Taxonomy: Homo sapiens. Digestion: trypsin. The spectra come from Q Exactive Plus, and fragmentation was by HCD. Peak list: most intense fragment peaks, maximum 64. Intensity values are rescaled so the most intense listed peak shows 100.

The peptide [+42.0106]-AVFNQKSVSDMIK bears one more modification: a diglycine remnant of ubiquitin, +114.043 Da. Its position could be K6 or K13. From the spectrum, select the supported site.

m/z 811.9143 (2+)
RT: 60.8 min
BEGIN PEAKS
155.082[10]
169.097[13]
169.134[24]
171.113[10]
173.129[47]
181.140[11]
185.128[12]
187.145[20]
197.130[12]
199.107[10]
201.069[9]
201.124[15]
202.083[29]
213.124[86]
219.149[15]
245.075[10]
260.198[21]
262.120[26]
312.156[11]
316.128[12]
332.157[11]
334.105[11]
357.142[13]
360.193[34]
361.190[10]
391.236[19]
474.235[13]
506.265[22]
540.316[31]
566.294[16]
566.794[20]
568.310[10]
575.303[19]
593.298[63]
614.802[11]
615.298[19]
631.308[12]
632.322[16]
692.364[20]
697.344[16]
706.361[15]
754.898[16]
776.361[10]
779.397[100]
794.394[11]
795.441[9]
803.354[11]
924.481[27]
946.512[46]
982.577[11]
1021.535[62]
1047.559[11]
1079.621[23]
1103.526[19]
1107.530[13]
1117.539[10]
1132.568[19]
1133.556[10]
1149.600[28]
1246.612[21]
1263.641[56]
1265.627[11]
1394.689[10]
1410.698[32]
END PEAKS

The signal assigned to y4 at 506.265, y5 at 593.298 and y7 at 779.397 is compatible with K6 and not with K13. The peptide is [+42.0106]-AVFNQK[+114.0429]SVSDMIK, with the modification on K6.

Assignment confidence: 99%
Peak annotations: 779.397 is y7 | 213.124 is b2 | 593.298 is y5 | 1021.535 is y8 | 1263.641 is y10 | 360.193 is b3 | 1410.698 is y11 | 1149.600 is y9 | 262.120 is FN internal | 506.265 is y4 | 1246.612 is y10-NH3 | 260.198 is y2 | 692.364 is y6 | 566.794 is y9-NH3++ | 1132.568 is y9-NH3 | 575.303 is y9++ | 391.236 is y3 | 632.322 is y10++ | 697.344 is y11-NH3++ | 566.294 is y9-H2O++ | 474.235 is b4 | 185.128 is a2 | 334.105 is SDM internal | 361.190 is VFN internal